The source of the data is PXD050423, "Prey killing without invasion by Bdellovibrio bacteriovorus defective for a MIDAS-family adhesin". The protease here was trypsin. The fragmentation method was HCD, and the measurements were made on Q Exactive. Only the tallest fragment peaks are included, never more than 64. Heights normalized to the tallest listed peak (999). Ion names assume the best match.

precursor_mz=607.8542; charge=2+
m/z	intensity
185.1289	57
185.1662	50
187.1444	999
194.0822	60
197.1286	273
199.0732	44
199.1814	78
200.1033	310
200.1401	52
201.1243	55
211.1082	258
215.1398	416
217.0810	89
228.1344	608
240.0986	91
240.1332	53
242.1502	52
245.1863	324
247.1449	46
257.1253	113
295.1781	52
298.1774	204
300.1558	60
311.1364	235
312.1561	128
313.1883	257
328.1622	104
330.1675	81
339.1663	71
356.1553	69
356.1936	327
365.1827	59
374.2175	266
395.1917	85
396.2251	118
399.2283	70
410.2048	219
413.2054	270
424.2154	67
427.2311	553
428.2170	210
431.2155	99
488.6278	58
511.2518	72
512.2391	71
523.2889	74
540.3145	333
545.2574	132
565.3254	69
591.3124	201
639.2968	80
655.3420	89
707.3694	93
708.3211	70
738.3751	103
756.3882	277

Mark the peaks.
200.1401,a2
211.1082,b2-NH3
228.1344,b2
245.1863,y2
300.1558,AID internal
312.1561,IDT-H2O internal
313.1883,QAI internal
328.1622,QQA internal
330.1675,IDT internal
339.1663,b3-NH3
356.1936,b3
410.2048,b4-NH3
427.2311,b4
428.2170,QAID internal
431.2155,DTIT internal
523.2889,b5-NH3
540.3145,b5
655.3420,b6
738.3751,b7-H2O
756.3882,b7

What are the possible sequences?
VQQAIDTITLL
Match probability: 99%

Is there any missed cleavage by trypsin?
Zero.

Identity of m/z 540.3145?
m/z 540.3145 corresponds to b5, i.e. the first 5 residues (VQQAI), charge 1+.